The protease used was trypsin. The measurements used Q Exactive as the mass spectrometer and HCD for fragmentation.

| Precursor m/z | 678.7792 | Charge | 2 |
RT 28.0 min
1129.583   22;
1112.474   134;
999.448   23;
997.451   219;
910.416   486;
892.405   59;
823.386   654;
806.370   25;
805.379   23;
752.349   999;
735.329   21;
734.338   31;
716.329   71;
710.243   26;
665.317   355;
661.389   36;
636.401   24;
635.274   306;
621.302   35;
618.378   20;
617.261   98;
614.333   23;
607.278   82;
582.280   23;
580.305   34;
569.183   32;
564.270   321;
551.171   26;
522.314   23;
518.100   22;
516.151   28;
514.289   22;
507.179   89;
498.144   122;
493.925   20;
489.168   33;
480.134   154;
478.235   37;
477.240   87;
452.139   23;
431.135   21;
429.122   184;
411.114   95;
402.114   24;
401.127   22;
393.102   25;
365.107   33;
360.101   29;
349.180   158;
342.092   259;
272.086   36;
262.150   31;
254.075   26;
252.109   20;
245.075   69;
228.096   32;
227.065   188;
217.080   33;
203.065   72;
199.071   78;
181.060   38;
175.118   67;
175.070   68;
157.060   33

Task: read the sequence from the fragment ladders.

Precursor m/z 678.7792 at 2+ works out to 1355.544 Da neutral mass.

y series | from C-terminus | start H2O + H+ (19.018):
y1 175.118: +156.100 = R
y2 262.150: +87.032 = S
y3 349.180: +87.030 = S
y4 477.240: +128.060 = Q
y5 564.270: +87.030 = S
y6 665.317: +101.047 = T
y7 752.349: +87.032 = S
y8 823.386: +71.037 = A
y9 910.416: +87.030 = S
y10 997.451: +87.035 = S
y11 1112.474: +115.023 = D
The gap from the last y ion to the whole peptide (MH+) is 244.08, which corresponds to possibly D + E, or M(+15.99) + P

Reading from the N-terminal end, the b series starts at a proton (1.007):
b2 245.075: +244.068 = possibly D + E
b3 360.101: +115.026 = D

Combined: [244.068 Da]DSSASTSQSSR. These steps give only the mass of each gap.

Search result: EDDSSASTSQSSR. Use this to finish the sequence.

- ED: calculated 244.070, observed 244.068
Its calculated mass is 1355.544 Da, and the precursor gives 1355.544.

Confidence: confident
Fragment matches: 157.060 int. SS-H2O, 175.070 int. SS, 175.118 y1, 203.065 int. DS, 217.080 a2, 227.065 b2-H2O, 245.075 b2, 262.150 y2, 342.092 b3-H2O, 349.180 y3, 360.101 b3, 429.122 b4-H2O, 477.240 y4, 516.151 b5-H2O, 564.270 y5, 665.317 y6, 734.338 y7-H2O, 735.329 y7-NH3, 752.349 y7, 805.379 y8-H2O, 823.386 y8, 892.405 y9-H2O, 910.416 y9, 997.451 y10, 1112.474 y11